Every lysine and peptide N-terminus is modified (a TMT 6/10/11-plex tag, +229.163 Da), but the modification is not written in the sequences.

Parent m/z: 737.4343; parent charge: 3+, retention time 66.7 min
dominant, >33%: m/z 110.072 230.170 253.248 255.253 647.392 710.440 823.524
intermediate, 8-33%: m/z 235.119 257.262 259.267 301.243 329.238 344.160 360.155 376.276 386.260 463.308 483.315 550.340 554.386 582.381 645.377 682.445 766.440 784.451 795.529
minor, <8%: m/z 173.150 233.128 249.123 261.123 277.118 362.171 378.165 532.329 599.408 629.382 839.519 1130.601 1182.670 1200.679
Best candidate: VGPVQLP[+15.9949]YTLLHPSSK
Posterior probability: 0.70
Next best: -
Labelled peaks: 376.276: y1 +K; 463.308: y2 +S; 550.340: y3 +S; 647.392: y4 +P; 784.451: y5 +H; 329.238: b1 +V; 386.260: b2 +G; 483.315: b3 +P; 582.381: b4 +V; 710.440: b5 +Q; 823.524: b6 +L; 1200.679: b9 +P[+15.9949]YT; 532.329: y3-H2O; 629.382: y4-H2O; 766.440: y5-H2O; 1182.670: b9-H2O; 301.243: a1; 554.386: a4; 682.445: a5; 795.529: a6; 235.119: HP internal; 249.123: P[+15.9949]Y-CO internal; 277.118: P[+15.9949]Y internal; 360.155: P[+15.9949]YT-H2O internal; 378.165: P[+15.9949]YT internal; 110.072: imm H; 230.170: intact tag

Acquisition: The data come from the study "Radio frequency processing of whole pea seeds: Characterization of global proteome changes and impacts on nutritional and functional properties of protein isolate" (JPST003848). The sample comes from Lathyrus oleraceus subsp. oleraceus. Sample conditions: material: seed protein isolate. Enzymatic digestion was performed using trypsin. Acquisition was done on Q Exactive.